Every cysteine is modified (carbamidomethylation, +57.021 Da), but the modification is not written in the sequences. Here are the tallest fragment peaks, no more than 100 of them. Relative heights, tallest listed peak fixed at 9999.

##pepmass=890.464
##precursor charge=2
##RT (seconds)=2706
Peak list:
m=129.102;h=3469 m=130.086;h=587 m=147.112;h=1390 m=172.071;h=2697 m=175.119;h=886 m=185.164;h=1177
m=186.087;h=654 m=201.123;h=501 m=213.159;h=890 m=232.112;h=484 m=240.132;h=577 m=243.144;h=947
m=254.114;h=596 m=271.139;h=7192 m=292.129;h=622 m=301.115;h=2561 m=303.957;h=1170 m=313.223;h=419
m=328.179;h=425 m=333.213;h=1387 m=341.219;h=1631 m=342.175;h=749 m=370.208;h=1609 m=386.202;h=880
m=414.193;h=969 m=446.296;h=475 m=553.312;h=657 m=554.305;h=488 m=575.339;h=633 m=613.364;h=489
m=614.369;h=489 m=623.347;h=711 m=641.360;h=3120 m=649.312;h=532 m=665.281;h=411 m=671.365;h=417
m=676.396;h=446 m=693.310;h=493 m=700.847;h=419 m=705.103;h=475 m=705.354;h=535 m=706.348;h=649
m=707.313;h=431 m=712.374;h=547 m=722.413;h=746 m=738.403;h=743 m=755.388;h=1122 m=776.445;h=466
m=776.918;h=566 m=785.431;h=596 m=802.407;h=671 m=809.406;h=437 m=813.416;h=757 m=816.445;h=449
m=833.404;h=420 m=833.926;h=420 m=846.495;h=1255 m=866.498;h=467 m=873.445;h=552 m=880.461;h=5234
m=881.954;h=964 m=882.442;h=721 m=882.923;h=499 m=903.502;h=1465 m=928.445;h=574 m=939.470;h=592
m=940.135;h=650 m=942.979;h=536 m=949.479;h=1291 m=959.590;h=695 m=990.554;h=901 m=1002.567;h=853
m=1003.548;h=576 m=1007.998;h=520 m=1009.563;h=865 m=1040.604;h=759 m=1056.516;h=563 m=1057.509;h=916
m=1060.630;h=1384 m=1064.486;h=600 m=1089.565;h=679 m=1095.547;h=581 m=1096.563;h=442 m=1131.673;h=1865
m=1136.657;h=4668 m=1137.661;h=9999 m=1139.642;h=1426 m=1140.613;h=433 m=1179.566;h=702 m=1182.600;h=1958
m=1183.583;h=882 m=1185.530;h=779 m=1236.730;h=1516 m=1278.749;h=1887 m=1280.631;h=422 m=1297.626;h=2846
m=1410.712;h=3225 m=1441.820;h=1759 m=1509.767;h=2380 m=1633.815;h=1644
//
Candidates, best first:
* NGVVLDSNDKYEISVK, very high, 99%
Chemical formula: C77H126N20O28; Intensity explained: 31%; Backbone bonds with an ion: 11 of 15; Protein: Titin (Ttn, A2ASS6); Protein positions: 2749-2764; Protein's organism: Mus musculus
Matched peaks:
147.112: y1
333.213: y3
446.296: y4
575.339: y5
738.403: y6
866.498: y7
1182.600: y10
1297.626: y11
649.312: y11++
1410.712: y12
1509.767: y13
755.388: y13++
172.071: b2
271.139: b3
370.208: b4
1633.815: b15
129.102: y1-H2O
130.086: y1-NH3
254.114: b3-NH3
243.144: a3
881.954: precursor-NH3++

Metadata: The sample comes from Mus musculus. Proteolytic enzyme: trypsin. The peptide ions were fragmented by HCD; the mass spectrometer was Q Exactive HF.